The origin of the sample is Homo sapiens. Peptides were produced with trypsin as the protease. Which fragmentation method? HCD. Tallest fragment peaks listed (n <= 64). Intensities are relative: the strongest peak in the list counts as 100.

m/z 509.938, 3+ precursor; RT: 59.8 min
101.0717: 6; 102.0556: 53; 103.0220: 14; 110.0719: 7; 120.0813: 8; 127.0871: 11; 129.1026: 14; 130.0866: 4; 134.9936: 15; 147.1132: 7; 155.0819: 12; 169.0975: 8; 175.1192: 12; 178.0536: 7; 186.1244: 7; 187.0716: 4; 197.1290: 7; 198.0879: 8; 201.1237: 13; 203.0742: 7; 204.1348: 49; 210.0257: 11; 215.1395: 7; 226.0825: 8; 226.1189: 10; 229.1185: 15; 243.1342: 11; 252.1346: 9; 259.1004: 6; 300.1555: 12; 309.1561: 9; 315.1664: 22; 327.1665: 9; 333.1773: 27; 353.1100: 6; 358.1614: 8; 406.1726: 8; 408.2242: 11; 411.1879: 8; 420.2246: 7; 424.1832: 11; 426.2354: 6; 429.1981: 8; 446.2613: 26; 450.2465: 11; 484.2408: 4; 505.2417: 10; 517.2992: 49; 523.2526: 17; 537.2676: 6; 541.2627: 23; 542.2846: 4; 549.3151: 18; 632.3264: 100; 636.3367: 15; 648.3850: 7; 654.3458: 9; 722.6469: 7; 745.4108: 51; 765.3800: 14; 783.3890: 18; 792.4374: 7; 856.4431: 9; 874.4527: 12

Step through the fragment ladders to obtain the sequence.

In neutral form, the 3+ precursor at m/z 509.938 has a mass of 1526.792 Da.

y-ion ladder, read starting at the C-terminus, from H2O plus a proton (19.018):
y1 147.1132: +128.0954 = K
y2 204.1348: +57.0216 = G
y3 333.1773: +129.0425 = E
y4 446.2613: +113.0840 = L/I
y5 517.2992: +71.0379 = A
y6 632.3264: +115.0272 = D
y7 745.4108: +113.0844 = L/I
y8 874.4527: +129.0419 = E
Subtract the last y ion from the whole peptide (MH+): 653.35 = residues left unassigned

The b series is read from the N-terminus and starts from a proton (1.007):
b2 155.0819: +154.0746 = possibly G + P (order not shown)
b3 226.1189: +71.0370 = A
b4 327.1665: +101.0476 = T
b5 426.2354: +99.0689 = V
b6 541.2627: +115.0273 = D
b7 654.3458: +113.0831 = L/I
b8 783.3890: +129.0432 = E

Partial sequence: {154.0746}ATVDLELDALEGK. L is written for L/I.

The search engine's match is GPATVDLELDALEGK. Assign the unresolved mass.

154.0746 Da is GP, whose residues add up to 154.074.
Its calculated mass is 1526.783 Da, and the precursor gives 1526.792.

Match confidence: 99%
Annotation:
immonium E: 102.0556
a2: 127.0871
y1-H2O: 129.1026
y1-NH3: 130.0866
y1: 147.1132
b2: 155.0819
int PA: 169.0975
y2-H2O: 186.1244
int DA: 187.0716
int TV: 201.1237
y2: 204.1348
int LE-CO: 215.1395
b3: 226.1189
int DL: 229.1185
int LE: 243.1342
int LDA: 300.1555
b4-H2O: 309.1561
y3-H2O: 315.1664
b4: 327.1665
y3: 333.1773
int DLE: 358.1614
b5-H2O: 408.2242
b5: 426.2354
int ELDA: 429.1981
y4: 446.2613
int PATVD: 484.2408
y5: 517.2992
b6-H2O: 523.2526
b6: 541.2627
y6: 632.3264
b7-H2O: 636.3367
b7: 654.3458
y7: 745.4108
b8-H2O: 765.3800
b8: 783.3890
y8-H2O: 856.4431
y8: 874.4527